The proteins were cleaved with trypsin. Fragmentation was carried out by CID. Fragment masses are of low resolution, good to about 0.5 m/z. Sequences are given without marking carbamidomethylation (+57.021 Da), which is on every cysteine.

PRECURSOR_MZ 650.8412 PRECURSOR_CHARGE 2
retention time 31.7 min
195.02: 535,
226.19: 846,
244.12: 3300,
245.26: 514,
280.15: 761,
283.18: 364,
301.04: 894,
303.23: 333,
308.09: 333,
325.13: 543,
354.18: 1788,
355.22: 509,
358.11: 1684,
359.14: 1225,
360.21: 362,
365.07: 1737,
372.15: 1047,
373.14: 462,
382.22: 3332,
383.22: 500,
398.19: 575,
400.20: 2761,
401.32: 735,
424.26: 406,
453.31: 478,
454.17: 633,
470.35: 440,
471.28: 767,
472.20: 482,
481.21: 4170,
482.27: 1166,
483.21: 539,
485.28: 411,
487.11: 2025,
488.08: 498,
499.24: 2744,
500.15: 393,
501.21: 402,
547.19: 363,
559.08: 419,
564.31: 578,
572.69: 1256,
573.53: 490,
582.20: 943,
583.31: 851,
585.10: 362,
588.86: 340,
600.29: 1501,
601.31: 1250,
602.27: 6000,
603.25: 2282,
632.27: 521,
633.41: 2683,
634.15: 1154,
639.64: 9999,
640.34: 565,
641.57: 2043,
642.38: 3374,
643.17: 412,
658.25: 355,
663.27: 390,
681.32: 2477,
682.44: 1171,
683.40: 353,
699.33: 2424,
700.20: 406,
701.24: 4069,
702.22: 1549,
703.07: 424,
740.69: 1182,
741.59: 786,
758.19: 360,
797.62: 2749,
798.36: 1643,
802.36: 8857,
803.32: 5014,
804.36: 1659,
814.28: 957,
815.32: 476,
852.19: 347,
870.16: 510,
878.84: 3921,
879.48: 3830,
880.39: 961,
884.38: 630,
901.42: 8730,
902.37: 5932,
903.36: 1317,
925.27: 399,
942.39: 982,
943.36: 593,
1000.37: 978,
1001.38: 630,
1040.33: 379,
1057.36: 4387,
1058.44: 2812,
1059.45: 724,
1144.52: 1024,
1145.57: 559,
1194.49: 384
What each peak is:
ion	m/z
y2	244.12
y3	359.14
y4	487.11
y5	602.27
y6	701.24
y7	802.36
y8	901.42
y9	1000.37
y11	1144.52
y11++	572.69
b4	301.04
b5	400.20
b6	499.24
b7	600.29
b8	699.33
b9	814.28
b10	942.39
b11	1057.36
y2-H2O	226.19
y8-NH3	884.38
b4-H2O	283.18
b5-H2O	382.22
b6-H2O	481.21
b7-H2O	582.20
b8-H2O	681.32
a5	372.15
a6	471.28
y3 isotope	360.21
b5-H2O isotope	383.22
b5 isotope	401.32
b6-H2O isotope	482.27
y4 isotope	488.08
b6 isotope	500.15
y5 isotope	603.25
b8-H2O isotope	682.44
b8 isotope	700.20
y6 isotope	702.22
y7 isotope	803.32
b9 isotope	815.32
y8 isotope	902.37
b10 isotope	943.36
y9 isotope	1001.38
b11 isotope	1058.44
y11 isotope	1145.57
First choice: GVGSVVTVDQDPK
Certainty: 99%
Formula: C55H93N15O21 | Calculated mass: 1299.6670 Da | Error: +0.6 ppm | Matched intensity: 60% | Cleavages seen: 9 of 12 | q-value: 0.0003 | Residues whose order the peaks leave open: G1-V2, G3-S4, P12-K13